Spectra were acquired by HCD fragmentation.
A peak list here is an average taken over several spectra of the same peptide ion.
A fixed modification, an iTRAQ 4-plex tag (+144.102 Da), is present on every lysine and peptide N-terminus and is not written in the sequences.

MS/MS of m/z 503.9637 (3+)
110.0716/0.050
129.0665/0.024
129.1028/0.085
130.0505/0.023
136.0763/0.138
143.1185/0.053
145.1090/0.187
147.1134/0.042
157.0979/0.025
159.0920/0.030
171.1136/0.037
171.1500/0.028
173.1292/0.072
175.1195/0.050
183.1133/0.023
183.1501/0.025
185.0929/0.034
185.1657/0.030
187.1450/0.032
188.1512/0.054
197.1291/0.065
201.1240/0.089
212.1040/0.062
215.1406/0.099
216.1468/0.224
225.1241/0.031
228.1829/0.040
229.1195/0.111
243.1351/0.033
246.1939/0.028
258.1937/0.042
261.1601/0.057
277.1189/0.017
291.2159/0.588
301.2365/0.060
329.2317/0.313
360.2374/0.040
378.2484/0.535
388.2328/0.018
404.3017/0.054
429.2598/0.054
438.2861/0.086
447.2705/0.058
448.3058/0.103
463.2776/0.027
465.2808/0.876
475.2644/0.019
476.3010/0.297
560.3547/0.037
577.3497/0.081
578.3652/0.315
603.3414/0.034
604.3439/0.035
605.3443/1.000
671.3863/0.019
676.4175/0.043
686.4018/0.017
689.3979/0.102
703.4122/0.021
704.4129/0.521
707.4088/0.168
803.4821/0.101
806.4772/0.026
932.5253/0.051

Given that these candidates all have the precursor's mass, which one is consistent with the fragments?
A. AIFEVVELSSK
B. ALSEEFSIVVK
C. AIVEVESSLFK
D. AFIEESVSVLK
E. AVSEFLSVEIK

Candidate A.

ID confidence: firm, 99%
Marked peaks: 145.1090 cleaved tag, 173.1292 internal-LS-CO, 183.1133 internal-LS-H2O, 188.1512 a1, 201.1240 internal-LS, 215.1406 internal-EL-CO, 216.1468 b1, 225.1241 internal-EL-H2O, 229.1195 internal-EV, 243.1351 internal-EL, 261.1601 internal-IF, 277.1189 internal-FE, 291.2159 y1, 301.2365 a2, 329.2317 b2, 360.2374 y2-H2O, 378.2484 y2, 447.2705 y3-H2O, 448.3058 a3, 465.2808 y3, 475.2644 internal-FEVV, 476.3010 b3, 560.3547 y4-H2O, 577.3497 a4, 578.3652 y4, 605.3443 b4, 676.4175 a5, 686.4018 b5-H2O, 689.3979 y5-H2O, 704.4129 b5, 707.4088 y5, 803.4821 b6, 806.4772 y6, 932.5253 b7